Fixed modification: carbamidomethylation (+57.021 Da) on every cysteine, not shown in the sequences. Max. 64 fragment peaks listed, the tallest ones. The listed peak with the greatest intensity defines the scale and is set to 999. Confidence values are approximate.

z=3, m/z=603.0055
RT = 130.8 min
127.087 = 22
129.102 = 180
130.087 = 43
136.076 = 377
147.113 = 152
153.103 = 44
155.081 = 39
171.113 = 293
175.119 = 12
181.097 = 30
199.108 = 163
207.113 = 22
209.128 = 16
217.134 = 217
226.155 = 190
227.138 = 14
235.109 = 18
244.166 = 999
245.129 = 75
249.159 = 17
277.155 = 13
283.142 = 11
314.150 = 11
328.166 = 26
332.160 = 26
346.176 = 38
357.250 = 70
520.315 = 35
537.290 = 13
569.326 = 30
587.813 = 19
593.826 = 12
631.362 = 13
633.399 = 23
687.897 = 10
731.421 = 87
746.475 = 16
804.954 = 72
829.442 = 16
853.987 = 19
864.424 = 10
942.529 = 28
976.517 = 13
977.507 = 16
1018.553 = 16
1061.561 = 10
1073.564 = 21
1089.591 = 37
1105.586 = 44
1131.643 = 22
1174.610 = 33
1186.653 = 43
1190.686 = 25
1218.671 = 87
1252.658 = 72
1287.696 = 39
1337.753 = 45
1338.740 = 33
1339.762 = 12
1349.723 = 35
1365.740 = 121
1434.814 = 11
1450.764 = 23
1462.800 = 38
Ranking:
- TPFSLTREELLYLPK: 99%
Chemical formula: C85H135N19O24; Precursor mass error: +1.1 ppm; Matched intensity: 78%; Bond coverage: 11 of 14; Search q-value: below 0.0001; Protein: Uncharacterized protein (LtaPh_2409100, A0A640KI98); Protein positions: 255-269; Taxon: Leishmania tarentolae; Neutral mass: 1805.995 Da
Peak annotations:
| m/z | ion |
|---|---|
| 244.166 | y2 |
| 136.076 | Y immonium |
| 171.113 | a2 |
| 217.134 | internal PF-CO |
| 226.155 | y2-H2O |
| 129.102 | y1-H2O |
| 199.108 | b2 |
| 147.113 | y1 |
| 731.421 | y12 2+ |
| 245.129 | internal PF |
| 804.954 | y13 2+ |
| 357.250 | y3 |
| 130.087 | y1-NH3 |
| 1287.696 | b11 |
| 346.176 | b3 |
| 520.315 | y4 |
| 1174.610 | b10 |
| 181.097 | b2-H2O |
| 569.326 | y14 3+ |
| 328.166 | b3-H2O |
| 332.160 | internal PFS |
| 633.399 | y5 |
| 1450.764 | b12 |
| 207.113 | internal FS-CO |
| 587.813 | b10 2+ |
| 235.109 | internal FS |
| 249.159 | internal LY-CO |
| 746.475 | y6 |
| 227.138 | y2-NH3 |
| 631.362 | y10 2+ |
| 277.155 | internal LY |
| 314.150 | internal PFS-H2O |
| 687.897 | y11 2+ |

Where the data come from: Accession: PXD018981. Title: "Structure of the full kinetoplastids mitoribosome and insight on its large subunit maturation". Species in the dataset: Leishmania tarentolae and Trypanosoma cruzi cruzi. The proteins had been digested by trypsin. The measurements were made on Q Exactive.